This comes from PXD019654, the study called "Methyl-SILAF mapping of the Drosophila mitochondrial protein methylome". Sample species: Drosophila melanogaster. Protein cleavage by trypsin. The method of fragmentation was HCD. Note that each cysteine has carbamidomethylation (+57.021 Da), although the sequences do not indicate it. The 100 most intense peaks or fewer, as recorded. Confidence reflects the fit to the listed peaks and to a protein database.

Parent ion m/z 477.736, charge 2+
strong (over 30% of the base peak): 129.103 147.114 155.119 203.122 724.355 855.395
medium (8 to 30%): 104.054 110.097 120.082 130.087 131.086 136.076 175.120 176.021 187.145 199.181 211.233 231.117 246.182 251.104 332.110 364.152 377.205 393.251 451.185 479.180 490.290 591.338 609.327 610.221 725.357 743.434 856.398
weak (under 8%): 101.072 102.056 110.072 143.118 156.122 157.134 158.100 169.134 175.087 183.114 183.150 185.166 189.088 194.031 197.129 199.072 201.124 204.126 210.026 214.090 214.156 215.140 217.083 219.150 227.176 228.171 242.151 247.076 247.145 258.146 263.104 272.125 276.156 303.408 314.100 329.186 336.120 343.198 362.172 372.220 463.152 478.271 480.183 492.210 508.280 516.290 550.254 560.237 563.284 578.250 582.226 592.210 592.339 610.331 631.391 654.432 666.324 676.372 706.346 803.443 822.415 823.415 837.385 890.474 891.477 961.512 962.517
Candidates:
1. VMDTDFVK - very high
PTMs: none
Formula: C42H67N9O14S
Calculated monoisotopic mass: 953.4528 Da
Bonds covered: 7 of 7
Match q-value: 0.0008
Taxon: Drosophila melanogaster
Measured neutral mass: 953.457 Da
Cleavage: one end was not made by the enzyme
Residues the ladder does not order: none
Fragment annotation: 724.355 (y6), 203.122 (a2), 855.395 (y7), 129.103 (y1-18), 147.114 (y1), 332.110 (DTD internal), 609.327 (y5), 725.357 (y6 13C), 479.180 (DTDF internal), 104.054 (imm. M), 856.398 (y7 13C), 120.082 (imm. F), 130.087 (y1-17), 393.251 (y3), 246.182 (y2), 364.152 (TDF internal), 231.117 (b2), 314.100 (DTD-18 internal), 706.346 (y6-18), 463.152 (MDTD internal), 508.280 (y4), 228.171 (y2-18), 610.331 (y5 13C), 837.385 (y7-18), 204.126 (a2 13C), 480.183 (DTDF internal 13C), 362.172 (DFV internal)